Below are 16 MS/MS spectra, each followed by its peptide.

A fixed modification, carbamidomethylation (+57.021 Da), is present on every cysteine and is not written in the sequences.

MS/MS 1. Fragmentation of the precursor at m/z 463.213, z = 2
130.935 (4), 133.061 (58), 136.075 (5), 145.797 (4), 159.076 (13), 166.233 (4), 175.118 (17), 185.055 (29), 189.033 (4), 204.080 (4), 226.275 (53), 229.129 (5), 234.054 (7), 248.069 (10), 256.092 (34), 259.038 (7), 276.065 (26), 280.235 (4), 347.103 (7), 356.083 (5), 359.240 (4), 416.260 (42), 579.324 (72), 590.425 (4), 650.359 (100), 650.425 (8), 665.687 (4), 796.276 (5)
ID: DCAYGLAR
Posterior probability: 99%
Cleavages seen: 5 of 7
Protein match: Fructose-bisphosphate aldolase 1, chloroplastic (ALDCHL, Q42690)
Stretches of unproven order: D1-C2, L6-A7
Annotated peaks: y6 (650.359); y5 (579.324); y4 (416.260); b2 (276.065); y1 (175.118); a2 (248.069); b3 (347.103); y2-NH3 (229.129); immonium Y (136.075); y3 (359.240)

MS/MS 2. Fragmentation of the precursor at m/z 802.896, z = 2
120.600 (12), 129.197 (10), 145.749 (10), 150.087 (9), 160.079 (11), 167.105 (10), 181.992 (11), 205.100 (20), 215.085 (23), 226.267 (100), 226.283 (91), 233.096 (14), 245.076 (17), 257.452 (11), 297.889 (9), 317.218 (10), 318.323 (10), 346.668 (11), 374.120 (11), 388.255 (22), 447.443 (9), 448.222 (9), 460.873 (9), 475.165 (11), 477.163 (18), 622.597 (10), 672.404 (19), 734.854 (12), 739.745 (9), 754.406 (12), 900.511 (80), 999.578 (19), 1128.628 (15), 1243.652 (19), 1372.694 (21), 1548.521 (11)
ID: MTEDEVVENAVAAVK
Posterior probability: 99%
Cleavages seen: 8 of 14
Protein match: 2-isopropylmalate synthase (CHLRE_06g258733v5, A0A2K3DMI3)
Stretches of unproven order: M1-T2, V7-E8, N9-V11, A13-K15
Annotated peaks: y9 (900.511); b2-H2O (215.085); y4 (388.255); y13 (1372.694); a2 (205.100); y7 (672.404); y12 (1243.652); y10 (999.578); b4 (477.163); y11 (1128.628); b2 (233.096); int(EDE) (374.120); int(TEDE) (475.165); y3 (317.218)

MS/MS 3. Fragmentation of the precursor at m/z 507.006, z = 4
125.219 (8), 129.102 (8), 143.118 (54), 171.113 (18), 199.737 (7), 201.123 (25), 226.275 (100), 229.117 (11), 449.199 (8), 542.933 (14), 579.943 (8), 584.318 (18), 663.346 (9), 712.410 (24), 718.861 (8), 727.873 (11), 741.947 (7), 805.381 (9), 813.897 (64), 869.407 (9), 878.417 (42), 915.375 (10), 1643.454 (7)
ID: AVVEGDEDRINDKFYVR
Posterior probability: 90%
Cleavages seen: 7 of 16
Stretches of unproven order: A1-V2, G5-D6, D8-D12, F14-R17
Annotated peaks: y13 2+ (813.897); a2 (143.118); y14 2+ (878.417); int(VE-CO) (201.123); y5 (712.410); y4 (584.318); b2 (171.113); y13 3+ (542.933); y11 2+ (727.873); int(VE) (229.117); y10 2+ (663.346); y13-NH3 2+ (805.381); y14-H2O 2+ (869.407); y11-H2O 2+ (718.861)

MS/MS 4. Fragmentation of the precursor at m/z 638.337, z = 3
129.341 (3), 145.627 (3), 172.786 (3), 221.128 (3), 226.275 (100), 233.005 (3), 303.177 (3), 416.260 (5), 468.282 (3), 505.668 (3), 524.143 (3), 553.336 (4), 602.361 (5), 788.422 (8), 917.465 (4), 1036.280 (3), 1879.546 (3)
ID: QQVVELGLEEGESVLGAR
Posterior probability: 90%
Cleavages seen: 5 of 17
Protein match: Uncharacterized protein (CHLRE_03g193050v5, A0A2K3DYG2)
Stretches of unproven order: Q1-E9, G11-E12, S13-V14, G16-R18
Annotated peaks: y8 (788.422); y6 (602.361); y4 (416.260); y9 (917.465); y3 (303.177)

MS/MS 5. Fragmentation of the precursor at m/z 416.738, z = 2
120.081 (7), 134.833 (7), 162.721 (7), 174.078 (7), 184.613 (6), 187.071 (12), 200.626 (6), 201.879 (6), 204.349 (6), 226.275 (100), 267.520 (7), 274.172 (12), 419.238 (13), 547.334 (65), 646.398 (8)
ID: ADVPFRK
Posterior probability: 85%
Cleavages seen: 2 of 6
Protein match: Photosystem II CP47 reaction center protein (psbB, P37255)
Stretches of unproven order: A1-D2, P4-K7
Annotated peaks: y4 (547.334); y4 2+ (274.172); b2 (187.071); y5 (646.398); immonium F (120.081)

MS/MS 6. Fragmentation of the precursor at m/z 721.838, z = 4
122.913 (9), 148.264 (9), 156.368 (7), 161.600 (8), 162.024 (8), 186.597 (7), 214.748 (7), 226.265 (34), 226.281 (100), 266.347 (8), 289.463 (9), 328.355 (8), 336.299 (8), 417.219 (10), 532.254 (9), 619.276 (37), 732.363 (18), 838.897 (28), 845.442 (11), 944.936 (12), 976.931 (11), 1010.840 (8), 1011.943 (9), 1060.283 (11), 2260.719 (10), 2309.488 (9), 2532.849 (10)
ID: VAM(ox)THPLAVTHCNIDM(ox)ESLISDQNR
Posterior probability: 90%
Cleavages seen: 7 of 24
Protein match: Coatomer subunit gamma (CHLRE_06g310750v5, A0A2K3DRN1)
Stretches of unproven order: V1-D15, M16-E17, Q23-R25
Annotated peaks: y5 (619.276); b15 2+ (838.897); y6 (732.363); y7 (845.442); b17 2+ (976.931); y3 (417.219); b18-NH3 2+ (1011.943); y4 (532.254)

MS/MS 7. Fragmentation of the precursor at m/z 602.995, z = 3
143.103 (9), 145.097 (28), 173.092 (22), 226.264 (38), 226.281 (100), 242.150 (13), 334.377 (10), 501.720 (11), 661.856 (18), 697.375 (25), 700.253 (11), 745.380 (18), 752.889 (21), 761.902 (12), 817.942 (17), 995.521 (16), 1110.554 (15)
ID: TALQAVIDHIQAELER
Posterior probability: 90%
Cleavages seen: 6 of 15
Protein match: ABC transporter domain-containing protein (CHLRE_11g467781v5, A0A2K3D802)
Stretches of unproven order: T1-A2, L3-Q4, V6-I7, H9-I10, Q11-R16
Annotated peaks: a2 (145.097); y12 2+ (697.375); b2 (173.092); y13-NH3 2+ (752.889); y6 (745.380); y11 2+ (661.856); y14 2+ (817.942); y8 (995.521); y9 (1110.554); int(LQ) (242.150)

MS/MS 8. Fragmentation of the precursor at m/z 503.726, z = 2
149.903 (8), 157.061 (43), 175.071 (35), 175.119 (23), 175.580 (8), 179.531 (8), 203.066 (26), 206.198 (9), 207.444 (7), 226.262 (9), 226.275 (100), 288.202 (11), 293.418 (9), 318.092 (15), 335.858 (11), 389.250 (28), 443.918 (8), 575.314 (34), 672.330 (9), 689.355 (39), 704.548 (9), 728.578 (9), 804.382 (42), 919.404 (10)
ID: SDDNADTIR
Posterior probability: 99%
Cleavages seen: 7 of 8
Stretches of unproven order: A5-D6
Annotated peaks: y7 (804.382); y6 (689.355); a2 (175.071); y5 (575.314); y3 (389.250); b2 (203.066); y1 (175.119); b3 (318.092); y2 (288.202); y8 (919.404); y6-NH3 (672.330)

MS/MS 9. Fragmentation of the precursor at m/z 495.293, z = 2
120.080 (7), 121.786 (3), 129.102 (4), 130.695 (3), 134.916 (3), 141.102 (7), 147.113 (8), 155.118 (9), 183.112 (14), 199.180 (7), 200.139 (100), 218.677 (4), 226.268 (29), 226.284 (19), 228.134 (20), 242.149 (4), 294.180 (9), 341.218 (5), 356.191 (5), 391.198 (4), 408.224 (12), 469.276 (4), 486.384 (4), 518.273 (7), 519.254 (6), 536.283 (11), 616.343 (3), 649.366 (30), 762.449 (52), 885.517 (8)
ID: NILLQNFK
Posterior probability: 99%
Cleavages seen: 6 of 7
Protein match: DNA-directed RNA polymerase subunit alpha (rpoA, Q8HUH2)
Stretches of unproven order: N1-I2
Annotated peaks: a2 (200.139); y6 (762.449); y5 (649.366); b2 (228.134); y3 (408.224); y4 (536.283); y2 (294.180); y1 (147.113); y4-H2O (518.273); immonium F (120.080); y4-NH3 (519.254); int(LQN) (356.191); b3 (341.218); int(LLQN) (469.276); int(LQ) (242.149); y3-NH3 (391.198); y1-H2O (129.102)

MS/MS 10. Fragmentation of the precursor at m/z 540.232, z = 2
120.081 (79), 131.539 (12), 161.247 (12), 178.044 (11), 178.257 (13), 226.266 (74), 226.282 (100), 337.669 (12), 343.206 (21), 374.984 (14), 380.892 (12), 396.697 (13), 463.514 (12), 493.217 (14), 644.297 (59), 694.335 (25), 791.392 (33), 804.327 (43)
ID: AGFCGEDAPR
Posterior probability: 90%
Cleavages seen: 3 of 9
Protein match: Actin-related protein (ACT2, O24426)
Stretches of unproven order: A1-F3, G5-D7, A8-R10
Annotated peaks: immonium F (120.081); y6 (644.297); y7 (804.327); y3 (343.206)

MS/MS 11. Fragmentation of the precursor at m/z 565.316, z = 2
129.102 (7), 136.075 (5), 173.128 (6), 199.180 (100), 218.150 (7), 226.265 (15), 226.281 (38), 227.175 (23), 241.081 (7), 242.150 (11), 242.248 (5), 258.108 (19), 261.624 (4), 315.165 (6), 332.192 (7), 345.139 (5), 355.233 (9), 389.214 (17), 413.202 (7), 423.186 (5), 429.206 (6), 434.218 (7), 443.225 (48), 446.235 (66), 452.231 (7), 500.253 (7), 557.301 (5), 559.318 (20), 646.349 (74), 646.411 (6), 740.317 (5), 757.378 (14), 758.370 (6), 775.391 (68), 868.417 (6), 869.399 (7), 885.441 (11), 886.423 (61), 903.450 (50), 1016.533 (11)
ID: LLQESLGGNAK
Posterior probability: 99%
Cleavages seen: 9 of 10
Protein match: Kinesin motor domain-containing protein (CHLRE_13g588600v5, A0A2K3D0X3)
Stretches of unproven order: A10-K11
Annotated peaks: a2 (199.180); y7 (646.349); y8 (775.391); y5 (446.235); y9-NH3 (886.423); y9 (903.450); y9-H2O 2+ (443.225); b2 (227.175); y6 (559.318); int(QE) (258.108); y4 (389.214); y8-H2O (757.378); int(LQ) (242.150); y9-H2O (885.441); y10 (1016.533); b3 (355.233); y1-H2O (129.102); y9 2+ (452.231); y10-NH3 2+ (500.253); y2 (218.150); y3 (332.192); y3-NH3 (315.165); y8-NH3 (758.370); y5-NH3 (429.206); int(QES) (345.139)

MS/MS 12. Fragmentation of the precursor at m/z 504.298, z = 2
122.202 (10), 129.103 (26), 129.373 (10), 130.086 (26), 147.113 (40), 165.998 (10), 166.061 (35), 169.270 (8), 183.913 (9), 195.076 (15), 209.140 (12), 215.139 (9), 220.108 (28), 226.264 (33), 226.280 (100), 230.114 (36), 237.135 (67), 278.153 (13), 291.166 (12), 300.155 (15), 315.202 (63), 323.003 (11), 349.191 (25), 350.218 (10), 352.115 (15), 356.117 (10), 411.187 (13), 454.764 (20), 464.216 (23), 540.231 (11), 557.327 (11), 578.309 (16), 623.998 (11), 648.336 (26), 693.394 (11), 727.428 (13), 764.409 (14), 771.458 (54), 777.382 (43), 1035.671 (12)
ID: VHLTLEPAK
Posterior probability: 99%
Cleavages seen: 6 of 8
Protein match: Dihydrolipoyl dehydrogenase (CHLRE_18g749847v5, A8J1T4)
Stretches of unproven order: L5-E6, P7-A8
Annotated peaks: b2 (237.135); y3 (315.202); y7 (771.458); y1 (147.113); y1-H2O (129.103); y1-NH3 (130.086); y8 2+ (454.764); a2 (209.140); b6 (693.394); y5 (557.327); b3 (350.218)

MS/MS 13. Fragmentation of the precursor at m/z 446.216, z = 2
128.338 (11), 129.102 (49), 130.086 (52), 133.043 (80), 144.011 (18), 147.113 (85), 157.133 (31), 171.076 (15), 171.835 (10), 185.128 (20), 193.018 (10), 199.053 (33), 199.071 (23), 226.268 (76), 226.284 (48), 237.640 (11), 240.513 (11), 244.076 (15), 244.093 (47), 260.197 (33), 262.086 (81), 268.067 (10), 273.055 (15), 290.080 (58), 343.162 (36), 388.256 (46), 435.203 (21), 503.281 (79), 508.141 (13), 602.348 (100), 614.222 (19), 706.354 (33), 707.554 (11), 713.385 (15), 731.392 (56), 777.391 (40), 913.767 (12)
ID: CEVDGAIK
Posterior probability: 99%
Cleavages seen: 6 of 7
Protein match: Eukaryotic translation initiation factor 3 subunit 7 (CHLRE_05g242300v5, A0A2K3DSI2)
Stretches of unproven order: G5-A6
Annotated peaks: y6 (602.348); y1 (147.113); a2 (262.086); a1 (133.043); y5 (503.281); b2 (290.080); y7 (731.392); y1-NH3 (130.086); y1-H2O (129.102); int(DGA) (244.093); y4 (388.256); int(VDGA) (343.162); y2 (260.197); int(AI-CO) (157.133); int(AI) (185.128); b6-H2O (614.222); y7-H2O (713.385)

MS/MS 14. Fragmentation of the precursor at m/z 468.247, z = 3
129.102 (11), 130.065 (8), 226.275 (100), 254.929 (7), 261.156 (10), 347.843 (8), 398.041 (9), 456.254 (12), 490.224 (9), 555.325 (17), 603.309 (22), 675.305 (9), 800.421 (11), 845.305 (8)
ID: KKDWELLNDNK
Posterior probability: 90%
Cleavages seen: 4 of 10
Protein match: Heat shock protein 90B (HSP90B, A0A220IUF1)
Stretches of unproven order: D3-L6, N8-D9, N10-K11
Annotated peaks: y5 (603.309); b6 (800.421); b2 2+ (129.102); y2 (261.156); y4 (490.224)

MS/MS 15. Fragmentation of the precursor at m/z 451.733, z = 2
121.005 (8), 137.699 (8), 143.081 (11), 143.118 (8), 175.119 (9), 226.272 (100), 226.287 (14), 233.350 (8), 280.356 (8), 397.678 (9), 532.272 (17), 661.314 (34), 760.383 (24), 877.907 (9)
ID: AAVEEEVR
Posterior probability: 99%
Cleavages seen: 4 of 7
Stretches of unproven order: E5-V7
Annotated peaks: y5 (661.314); y6 (760.383); y4 (532.272); b2 (143.081); y1 (175.119)

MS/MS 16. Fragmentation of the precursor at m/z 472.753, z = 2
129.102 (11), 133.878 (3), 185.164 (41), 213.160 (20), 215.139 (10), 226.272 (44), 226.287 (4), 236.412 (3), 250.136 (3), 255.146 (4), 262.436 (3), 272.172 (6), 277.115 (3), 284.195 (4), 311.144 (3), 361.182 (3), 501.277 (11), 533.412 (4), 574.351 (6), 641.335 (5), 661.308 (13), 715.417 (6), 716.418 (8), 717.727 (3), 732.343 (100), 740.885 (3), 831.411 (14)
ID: IVACTQPR
Posterior probability: 99%
Cleavages seen: 5 of 7
Protein match: RNA helicase (CHLRE_03g182950v5, A0A2K3DXU4)
Stretches of unproven order: T5-Q6, P7-R8
Annotated peaks: y6 (732.343); a2 (185.164); b2 (213.160); y7 (831.411); y5 (661.308); y4 (501.277); y2 (272.172); y2-NH3 (255.146); b3 (284.195)

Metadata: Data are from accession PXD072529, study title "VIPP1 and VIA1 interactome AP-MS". The study's record names Synechocystis sp. PCC 6803 and Chlamydomonas reinhardtii. The study identifies interaction partners of the chloroplast protein VIA1 and the thylakoid remodelling factor VIPP1, using FLAG and anti-VIPP1 co-immunoprecipitation with mass spectrometry in Chlamydomonas reinhardtii under standard and high light, in wild type and via1 backgrounds, with bead-only or untagged controls. A FLAG IP of a tagged VIA1 ortholog in Synechocystis sp. PCC 6803 tests conservation. Sample details: extract: co-immunoprecipitation eluate, in-gel trypsin digest. Protease: trypsin. Fragmentation type: HCD.